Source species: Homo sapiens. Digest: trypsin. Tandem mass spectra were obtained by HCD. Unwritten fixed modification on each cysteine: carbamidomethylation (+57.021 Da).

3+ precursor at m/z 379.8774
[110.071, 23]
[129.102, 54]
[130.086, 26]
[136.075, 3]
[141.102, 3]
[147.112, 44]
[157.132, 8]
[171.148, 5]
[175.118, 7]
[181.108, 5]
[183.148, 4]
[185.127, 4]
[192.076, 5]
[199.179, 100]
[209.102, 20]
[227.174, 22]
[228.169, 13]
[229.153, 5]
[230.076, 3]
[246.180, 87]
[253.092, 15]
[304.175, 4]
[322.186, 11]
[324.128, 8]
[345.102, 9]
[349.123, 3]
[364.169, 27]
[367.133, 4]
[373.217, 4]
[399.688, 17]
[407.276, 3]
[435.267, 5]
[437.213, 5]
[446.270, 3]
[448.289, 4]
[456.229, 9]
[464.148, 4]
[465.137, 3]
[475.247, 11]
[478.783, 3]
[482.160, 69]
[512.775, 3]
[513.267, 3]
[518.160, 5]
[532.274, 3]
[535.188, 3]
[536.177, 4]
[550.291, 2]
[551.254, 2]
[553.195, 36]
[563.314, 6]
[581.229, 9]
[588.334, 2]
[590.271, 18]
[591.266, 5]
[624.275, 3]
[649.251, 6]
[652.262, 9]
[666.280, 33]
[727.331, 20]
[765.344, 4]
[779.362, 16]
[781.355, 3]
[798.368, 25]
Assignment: LLIAHDNDVK
Confidence: 99%
Other candidates: none
Precursor error: -7.5 ppm; Intensity explained: 76%; Bonds covered: 9 of 9; Species: Homo sapiens; Order taken from the database: none
Peaks accounted for:
* 199.179 = a2
* 246.180 = y2
* 482.160 = HDND internal
* 129.102 = y1-H2O
* 147.112 = y1
* 364.169 = y6 2+
* 130.086 = y1-NH3
* 798.368 = y7
* 110.071 = immonium H
* 227.174 = b2
* 209.102 = AH internal
* 727.331 = y6
* 590.271 = y5
* 399.688 = y7 2+
* 253.092 = HD internal
* 228.169 = y2-H2O
* 475.247 = y4
* 322.186 = IAH internal
* 456.229 = y8 2+
* 345.102 = DND internal
* 324.128 = AHD internal
* 157.132 = IA-CO internal
* 229.153 = y2-NH3
* 181.108 = y3 2+
* 437.213 = IAHD internal
* 435.267 = LIAH internal
* 367.133 = HDN internal
* 185.127 = IA internal
* 230.076 = DN internal
* 512.775 = y9 2+